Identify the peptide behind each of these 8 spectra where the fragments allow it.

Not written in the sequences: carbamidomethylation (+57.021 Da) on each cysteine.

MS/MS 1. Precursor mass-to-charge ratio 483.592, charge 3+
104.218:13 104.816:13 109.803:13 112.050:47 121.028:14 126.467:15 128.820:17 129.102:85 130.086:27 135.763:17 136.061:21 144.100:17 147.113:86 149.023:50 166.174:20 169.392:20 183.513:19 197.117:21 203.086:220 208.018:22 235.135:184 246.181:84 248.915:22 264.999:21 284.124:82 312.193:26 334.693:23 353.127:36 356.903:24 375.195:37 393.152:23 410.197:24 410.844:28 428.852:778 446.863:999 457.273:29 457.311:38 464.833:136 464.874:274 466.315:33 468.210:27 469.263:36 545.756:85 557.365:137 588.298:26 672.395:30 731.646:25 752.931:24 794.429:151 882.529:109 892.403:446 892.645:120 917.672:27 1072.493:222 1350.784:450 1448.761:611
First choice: RRSS(ph)PIDPTIVK [moderate, 80%]; RRS(ph)SPIDPTIVK [very weak, 20%]
The doubt is over which residue is modified.
Peak identities (best match):
147.11  y1
246.18  y2
557.37  y5
672.40  y6
882.53  y8
284.12  b4²⁺
892.40  b7
545.76  b9²⁺
129.10  y1-H2O
130.09  y1-NH3
469.26  b4-H3PO4
235.14  b4-H3PO4²⁺
794.43  b7-H3PO4
1072.49  b9-H2O
1448.76  precursor
312.19  internal PTI

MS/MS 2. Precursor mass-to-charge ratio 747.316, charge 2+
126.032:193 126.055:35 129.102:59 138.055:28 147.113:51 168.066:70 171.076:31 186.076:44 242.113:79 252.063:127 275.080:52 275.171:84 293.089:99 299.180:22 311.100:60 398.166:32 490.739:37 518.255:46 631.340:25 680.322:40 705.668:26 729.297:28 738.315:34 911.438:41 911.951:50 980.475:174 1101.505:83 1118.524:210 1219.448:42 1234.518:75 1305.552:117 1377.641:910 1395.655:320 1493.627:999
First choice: STASS(ph)PDHIQDGAK [moderate, 80%]; STAS(ph)SPDHIQDGAK [very weak, 15%]
The doubt is over which residue is modified.
Protein match: Tr-type G domain-containing protein (A0A913XTP7); Location: 222-235
Peak identities (best match):
147.11  y1
275.17  y3
518.26  y5
631.34  y6
980.48  y9
490.74  y9²⁺
1234.52  y11
1305.55  y12
1219.45  b11
129.10  y1-H2O
171.08  b2-H2O
242.11  b3-H2O
738.32  precursor-H2O²⁺
1493.63  precursor

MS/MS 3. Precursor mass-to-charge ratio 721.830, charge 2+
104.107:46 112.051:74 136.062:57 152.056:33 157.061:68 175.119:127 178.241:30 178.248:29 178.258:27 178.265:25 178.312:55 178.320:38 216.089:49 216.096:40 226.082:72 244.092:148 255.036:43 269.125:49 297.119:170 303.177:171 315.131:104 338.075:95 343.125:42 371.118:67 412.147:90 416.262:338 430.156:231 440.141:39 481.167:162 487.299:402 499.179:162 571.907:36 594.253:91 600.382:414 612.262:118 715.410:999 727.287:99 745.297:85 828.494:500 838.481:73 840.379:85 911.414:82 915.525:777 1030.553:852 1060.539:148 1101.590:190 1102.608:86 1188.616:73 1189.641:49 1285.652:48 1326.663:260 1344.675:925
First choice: SS(ph)SADSLDLALQR [weak, 60%]; S(ph)SSADSLDLALQR [weak, 40%]
The doubt is over which residue is modified.
Protein match: Alpha-catulin (A0A913XCM6); Location: 352-364
Peak identities (best match):
175.12  y1
303.18  y2
416.26  y3
487.30  y4
600.38  y5
715.41  y6
828.49  y7
915.53  y8
1030.55  y9
1101.59  y10
1188.62  y11
255.04  b2
157.06  b2-H3PO4
244.09  b3-H3PO4
315.13  b4-H3PO4
430.16  b5-H3PO4
745.30  b8-H3PO4

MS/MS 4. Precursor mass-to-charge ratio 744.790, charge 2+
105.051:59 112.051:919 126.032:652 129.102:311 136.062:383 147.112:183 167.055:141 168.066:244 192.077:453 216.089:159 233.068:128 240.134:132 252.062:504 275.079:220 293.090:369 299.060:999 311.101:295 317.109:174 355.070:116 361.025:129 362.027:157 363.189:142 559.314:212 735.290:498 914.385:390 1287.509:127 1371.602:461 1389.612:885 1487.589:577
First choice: SNDEESTS(ph)PVSEK [moderate, 65%]; SNDEES(ph)TSPVSEK [very weak, 20%]; SNDEEST(ph)SPVSEK [very weak, 5%]
The doubt is over which residue is modified.
Protein match: LIM zinc-binding domain-containing protein (A0A913WS59); Location: 587-599
Peak identities (best match):
147.11  y1
363.19  y3
559.31  y5
914.39  y8
1287.51  y11
317.11  b3
129.10  y1-H2O

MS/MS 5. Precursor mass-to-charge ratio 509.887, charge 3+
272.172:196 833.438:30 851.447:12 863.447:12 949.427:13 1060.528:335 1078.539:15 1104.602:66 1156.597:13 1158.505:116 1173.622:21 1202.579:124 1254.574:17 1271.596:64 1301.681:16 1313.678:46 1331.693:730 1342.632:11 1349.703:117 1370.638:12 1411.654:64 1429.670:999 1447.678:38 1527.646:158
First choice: SAS(ph)PRPERQS(ph)PR [strong, 85%]; S(ph)ASPRPERQS(ph)PR [very weak, 15%]
The doubt is over which residue is modified.
Modified residues: phosphorylation on S3 and phosphorylation on S10; Backbone bonds with an ion: 3 of 11; Protein match: Uncharacterized protein (A0A913WYX0); Location: 182-193
Peak identities (best match):
272.17  y2
949.43  y7
1202.58  y9
851.45  y7-H3PO4
1104.60  y9-H3PO4
1271.60  y10-H3PO4
1342.63  y11-H3PO4
863.45  b8-H3PO4
1158.51  b10-H3PO4
1527.65  precursor

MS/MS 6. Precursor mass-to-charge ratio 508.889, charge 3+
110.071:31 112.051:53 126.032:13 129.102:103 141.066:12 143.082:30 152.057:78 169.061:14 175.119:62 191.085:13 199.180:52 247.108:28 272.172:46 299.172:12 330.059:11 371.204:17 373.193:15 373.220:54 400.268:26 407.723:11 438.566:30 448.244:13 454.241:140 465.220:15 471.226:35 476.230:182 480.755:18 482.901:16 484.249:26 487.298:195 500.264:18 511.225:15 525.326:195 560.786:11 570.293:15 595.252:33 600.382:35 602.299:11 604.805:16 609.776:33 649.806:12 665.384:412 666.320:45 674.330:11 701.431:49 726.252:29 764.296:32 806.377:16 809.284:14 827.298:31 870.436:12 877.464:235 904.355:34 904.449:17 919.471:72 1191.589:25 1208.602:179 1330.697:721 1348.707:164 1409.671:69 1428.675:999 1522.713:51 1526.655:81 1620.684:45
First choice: SMS(ph)HGEDTLSKPR [very strong, 98%]
Modified residues: phosphorylation on S3; Backbone bonds with an ion: 7 of 12; Protein match: SH3 and multiple ankyrin repeat domains protein 2-like (A0A913XE25); Location: 857-869
Peak identities:
175.12  y1
272.17  y2
400.27  y3
487.30  y4
600.38  y5
701.43  y6
570.29  y10²⁺
1208.60  y11-H3PO4
604.81  y11-H3PO4²⁺
726.25  b7-H3PO4
827.30  b8-H3PO4
191.09  a2
476.23  precursor-H3PO4³⁺
110.07  imm. H

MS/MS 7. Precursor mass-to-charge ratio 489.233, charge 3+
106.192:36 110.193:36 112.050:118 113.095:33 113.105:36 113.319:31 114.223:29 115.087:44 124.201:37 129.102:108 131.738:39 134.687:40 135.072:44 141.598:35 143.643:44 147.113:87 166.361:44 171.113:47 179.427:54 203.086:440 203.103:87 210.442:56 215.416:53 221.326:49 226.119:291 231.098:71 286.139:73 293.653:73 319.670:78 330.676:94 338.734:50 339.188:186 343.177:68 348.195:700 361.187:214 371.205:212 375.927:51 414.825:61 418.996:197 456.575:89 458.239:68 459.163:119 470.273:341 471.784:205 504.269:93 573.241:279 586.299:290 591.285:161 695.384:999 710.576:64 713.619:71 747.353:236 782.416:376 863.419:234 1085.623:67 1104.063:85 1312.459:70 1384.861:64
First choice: KS(ph)YPQSPQVSHK [very strong, 99%]
Modified residues: phosphorylation on S2; Backbone bonds with an ion: 6 of 11
Peak identities:
147.11  y1
371.21  y3
470.27  y4
695.38  y6
348.20  y6²⁺
782.42  y7
504.27  y9²⁺
459.16  b3
129.10  y1-H2O
339.19  y6-H2O²⁺
361.19  b3-H3PO4
458.24  b4-H3PO4
586.30  b5-H3PO4
293.65  b5-H3PO4²⁺
456.58  precursor-H3PO4³⁺
226.12  internal PQ

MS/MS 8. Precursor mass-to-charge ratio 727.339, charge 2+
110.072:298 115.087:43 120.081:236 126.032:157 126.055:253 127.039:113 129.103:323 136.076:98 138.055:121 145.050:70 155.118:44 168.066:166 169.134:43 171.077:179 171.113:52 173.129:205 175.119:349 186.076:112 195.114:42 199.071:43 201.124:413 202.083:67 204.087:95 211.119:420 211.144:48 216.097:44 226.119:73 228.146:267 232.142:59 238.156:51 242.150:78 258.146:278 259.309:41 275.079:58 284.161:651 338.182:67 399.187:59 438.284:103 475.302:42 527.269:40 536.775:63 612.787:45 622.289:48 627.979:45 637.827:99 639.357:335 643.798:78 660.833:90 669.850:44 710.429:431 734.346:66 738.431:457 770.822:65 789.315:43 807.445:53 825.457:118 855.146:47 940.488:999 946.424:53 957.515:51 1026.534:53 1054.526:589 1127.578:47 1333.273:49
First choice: ARPLSNVSDNTS(ph)L [strong, 95%]
Modified residues: phosphorylation on S12; Backbone bonds with an ion: 7 of 12
Peak identities:
228.15  b2
438.28  b4
639.36  b6
738.43  b7
825.46  b8
940.49  b9
1054.53  b10
201.12  y2-H3PO4
211.12  b2-NH3
807.45  b8-H2O
710.43  a7
1026.53  a10

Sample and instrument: Origin (species): Exaiptasia diaphana. Enzyme: trypsin. Fragments with a clear isotope pattern were recalculated as singly charged ions.